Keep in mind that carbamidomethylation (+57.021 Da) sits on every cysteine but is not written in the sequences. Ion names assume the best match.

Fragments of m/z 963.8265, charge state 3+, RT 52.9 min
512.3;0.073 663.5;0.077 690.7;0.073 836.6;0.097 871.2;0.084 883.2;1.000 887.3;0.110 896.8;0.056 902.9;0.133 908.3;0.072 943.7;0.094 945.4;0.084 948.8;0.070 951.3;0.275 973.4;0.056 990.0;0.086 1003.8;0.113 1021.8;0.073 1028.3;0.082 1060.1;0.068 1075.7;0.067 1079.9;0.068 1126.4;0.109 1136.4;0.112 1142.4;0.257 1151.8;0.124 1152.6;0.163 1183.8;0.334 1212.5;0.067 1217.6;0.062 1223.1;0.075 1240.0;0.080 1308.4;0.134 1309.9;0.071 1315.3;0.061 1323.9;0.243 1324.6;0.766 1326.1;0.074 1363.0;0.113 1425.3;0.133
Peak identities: {"y18++": 1003.8, "y20++ +DE": 1126.4, "y21++ +D": 1183.8, "y22++ +L": 1240.0, "y24++ +PA": 1324.6, "y24+++": 883.2, "b16++": 908.3, "y24-H2O++": 1315.3, "b19-H2O++ or b19-NH3++": 1028.3, "b21-H2O++ or b21-NH3++": 1142.4}
Call: QLPALDDEFAKDVDEEVASLDELKAK selected as M+1
Conf.: tentative
Measured neutral mass: 2888.458 Da (M+1 peak)

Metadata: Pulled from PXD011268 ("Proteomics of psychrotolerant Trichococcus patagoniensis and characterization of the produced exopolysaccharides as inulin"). Sample source (organism): Trichococcus patagoniensis. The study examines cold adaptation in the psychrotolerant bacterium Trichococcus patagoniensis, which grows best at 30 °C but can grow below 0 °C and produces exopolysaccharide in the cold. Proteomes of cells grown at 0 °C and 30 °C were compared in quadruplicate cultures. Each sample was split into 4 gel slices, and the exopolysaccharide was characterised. The sample: strain: DSM 18806T; material: cells; treatment: growth at 30 °C; extract: French press lysate, in-gel tryptic digest; fraction: gel slice a. Proteolysis was carried out with trypsin. Recorded with CID fragmentation (instrument: LTQ Orbitrap). Low-resolution MS/MS; allow 0.5 m/z on fragment masses.